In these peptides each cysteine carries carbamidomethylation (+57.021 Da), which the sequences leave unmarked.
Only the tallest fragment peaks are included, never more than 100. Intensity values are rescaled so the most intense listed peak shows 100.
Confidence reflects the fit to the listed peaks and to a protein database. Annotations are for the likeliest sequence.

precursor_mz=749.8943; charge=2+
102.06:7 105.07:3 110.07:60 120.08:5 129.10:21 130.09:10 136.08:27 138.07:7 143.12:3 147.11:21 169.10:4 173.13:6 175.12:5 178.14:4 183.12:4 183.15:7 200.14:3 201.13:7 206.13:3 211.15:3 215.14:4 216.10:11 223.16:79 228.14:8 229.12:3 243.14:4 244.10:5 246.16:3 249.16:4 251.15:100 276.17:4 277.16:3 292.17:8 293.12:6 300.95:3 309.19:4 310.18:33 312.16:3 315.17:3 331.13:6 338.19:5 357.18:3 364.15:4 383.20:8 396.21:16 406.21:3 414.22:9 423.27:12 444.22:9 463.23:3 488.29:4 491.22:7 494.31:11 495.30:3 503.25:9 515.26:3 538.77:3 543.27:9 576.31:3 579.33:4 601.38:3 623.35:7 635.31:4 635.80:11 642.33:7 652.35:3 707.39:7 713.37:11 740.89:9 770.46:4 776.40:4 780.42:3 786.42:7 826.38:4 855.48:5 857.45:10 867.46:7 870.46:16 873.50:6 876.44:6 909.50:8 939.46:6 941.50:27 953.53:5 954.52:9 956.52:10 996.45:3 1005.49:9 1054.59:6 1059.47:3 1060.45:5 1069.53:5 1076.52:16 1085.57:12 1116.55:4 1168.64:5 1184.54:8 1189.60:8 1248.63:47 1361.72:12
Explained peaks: 251.15 (b2) | 223.16 (a2) | 110.07 (imm. H) | 1248.63 (y10) | 310.18 (y2) | 136.08 (imm. Y) | 147.11 (y1) | 129.10 (y1-H2O) | 1076.52 (b9) | 396.21 (b3-H2O) | 423.27 (y3) | 1361.72 (y11) | 1085.57 (y9) | 713.37 (b6) | 494.31 (y4) | 857.45 (y7) | 956.52 (y8) | 130.09 (y1-NH3) | 740.89 (precursor-H2O++) | 1005.49 (b8) | 414.22 (b3) | 543.27 (b4) | 503.25 (b8++) | 1189.60 (b10) | 292.17 (y2-H2O) | 642.33 (b5) | 201.13 (internal EV-CO) | 623.35 (y5) | 102.06 (imm. E) | 876.44 (b7) | 293.12 (internal YE) | 249.16 (internal LY-CO) | 364.15 (internal AYE) | 463.23 (internal YEVA) | 538.77 (b9++) | 229.12 (internal EV) | 277.16 (internal LY)
Plausible peptides:
- HLYEVAYEALYK	high, 99%
Mods: none
Molecular formula: C72H103N15O20
Theoretical neutral mass: 1497.7504 Da
Share of listed intensity explained: 65%
Cleavages seen: 11 of 11
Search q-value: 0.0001
Precursor neutral mass: 1497.774 Da

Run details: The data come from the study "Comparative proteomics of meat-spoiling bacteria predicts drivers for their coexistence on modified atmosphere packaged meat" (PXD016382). enzyme=trypsin. For these measurements the instrument was Q Exactive HF-X and fragmentation was done by HCD.